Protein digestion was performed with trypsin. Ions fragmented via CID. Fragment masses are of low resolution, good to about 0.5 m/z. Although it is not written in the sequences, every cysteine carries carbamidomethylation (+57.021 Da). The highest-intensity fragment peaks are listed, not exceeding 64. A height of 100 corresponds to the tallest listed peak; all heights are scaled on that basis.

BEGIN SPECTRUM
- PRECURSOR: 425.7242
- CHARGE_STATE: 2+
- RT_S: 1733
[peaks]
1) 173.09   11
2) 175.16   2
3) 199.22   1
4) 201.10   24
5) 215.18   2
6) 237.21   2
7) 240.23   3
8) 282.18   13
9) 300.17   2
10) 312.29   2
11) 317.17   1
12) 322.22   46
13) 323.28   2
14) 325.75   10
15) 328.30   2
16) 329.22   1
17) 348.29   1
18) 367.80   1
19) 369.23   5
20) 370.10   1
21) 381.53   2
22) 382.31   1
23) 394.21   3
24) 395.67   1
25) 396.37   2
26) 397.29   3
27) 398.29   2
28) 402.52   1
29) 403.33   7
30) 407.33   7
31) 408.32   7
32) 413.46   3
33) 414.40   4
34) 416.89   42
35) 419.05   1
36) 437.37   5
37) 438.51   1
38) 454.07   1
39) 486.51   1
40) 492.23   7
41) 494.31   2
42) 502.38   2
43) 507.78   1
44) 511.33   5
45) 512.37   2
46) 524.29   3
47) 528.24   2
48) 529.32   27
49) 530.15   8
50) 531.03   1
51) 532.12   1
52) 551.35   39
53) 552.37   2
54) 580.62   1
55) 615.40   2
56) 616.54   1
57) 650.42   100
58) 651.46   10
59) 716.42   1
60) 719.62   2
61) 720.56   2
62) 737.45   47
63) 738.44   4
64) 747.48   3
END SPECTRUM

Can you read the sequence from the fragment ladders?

Precursor: m/z 425.7242; charge: 2+; neutral mass: 849.434 Da.

From the C-terminus, the y series, with water plus one proton (19.018) as its origin:
y1 175.16: +156.14 = R
y2 322.22: +147.06 = F
y3 437.37: +115.15 = D
y4 551.35: +113.98 = N
y5 650.42: +99.07 = V
y6 737.45: +87.03 = S
Whole peptide (MH+) minus the last y ion: 112.99 = L/I

b series, read from the N-terminus, beginning at a proton (1.007):
b2 201.10: +200.09 = a gap that could be A + E, or L/I + S, or T + V
b3 300.17: +99.07 = V
b4 414.40: +114.23 = N
b5 529.32: +114.92 = D
Delta mass, final b ion to full peptide (MH+ minus water): 303.11 = a gap that could be F + R, or M(+15.99) + R

The sequence assigned to this spectrum is ISVNDFR, and its computed mass is 849.434 Da. The steps do not tell L from I, so the letters chosen there are not shown by the ladders.

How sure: 99%
Matched peaks:
m/z 173.09: a2
m/z 175.16: y1
m/z 201.10: b2
m/z 282.18: b3-H2O
m/z 300.17: b3
m/z 322.22: y2
m/z 325.75: y5^2
m/z 369.23: y6^2
m/z 396.37: b4-H2O
m/z 397.29: b4-NH3
m/z 414.40: b4
m/z 416.89: precursor-H2O^2
m/z 437.37: y3
m/z 438.51: y3 isotope
m/z 511.33: b5-H2O
m/z 529.32: b5
m/z 530.15: b5 isotope
m/z 551.35: y4
m/z 552.37: y4 isotope
m/z 650.42: y5
m/z 651.46: y5 isotope
m/z 737.45: y6
m/z 738.44: y6 isotope